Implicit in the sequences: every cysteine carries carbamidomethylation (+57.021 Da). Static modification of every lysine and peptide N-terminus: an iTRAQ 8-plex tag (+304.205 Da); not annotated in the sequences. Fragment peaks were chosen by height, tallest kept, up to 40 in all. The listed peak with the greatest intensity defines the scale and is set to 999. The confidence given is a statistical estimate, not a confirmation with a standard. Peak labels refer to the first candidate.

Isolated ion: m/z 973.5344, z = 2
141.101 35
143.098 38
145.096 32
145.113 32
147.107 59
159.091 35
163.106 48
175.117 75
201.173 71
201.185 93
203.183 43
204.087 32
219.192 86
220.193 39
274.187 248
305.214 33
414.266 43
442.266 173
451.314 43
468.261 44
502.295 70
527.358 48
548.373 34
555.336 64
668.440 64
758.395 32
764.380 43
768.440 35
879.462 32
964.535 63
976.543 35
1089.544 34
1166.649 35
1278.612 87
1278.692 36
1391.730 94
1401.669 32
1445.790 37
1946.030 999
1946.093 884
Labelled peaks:
m/z 175.12: y1
m/z 274.19: y2
m/z 502.30: y4
m/z 879.46: y7
m/z 1278.61: y11
m/z 1391.73: y12
m/z 442.27: b1
m/z 668.44: b3
m/z 527.36: a2
m/z 964.54: prec-H2O^2
m/z 305.21: whole tag
Best candidate: HLIGENVVYDIDVR
Estimated confidence: very strong, 99%
Monoisotopic mass: 1945.0576 Da | Precursor error: -1.7 ppm | Explained intensity: 24% | Backbone bonds with an ion: 7 of 13 | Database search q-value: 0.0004 | Measured neutral mass: 1945.054 Da | Order taken from the database: G4-V7, V8-D10, I11-D12

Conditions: Material from Arachis hypogaea was analysed. The sample: run type: fraction series; material: shell; extract: high-pH reversed-phase peptide fraction; itraq channels: mixed treatment conditions. Proteolysis was carried out with trypsin. Spectra were acquired on TripleTOF 5600.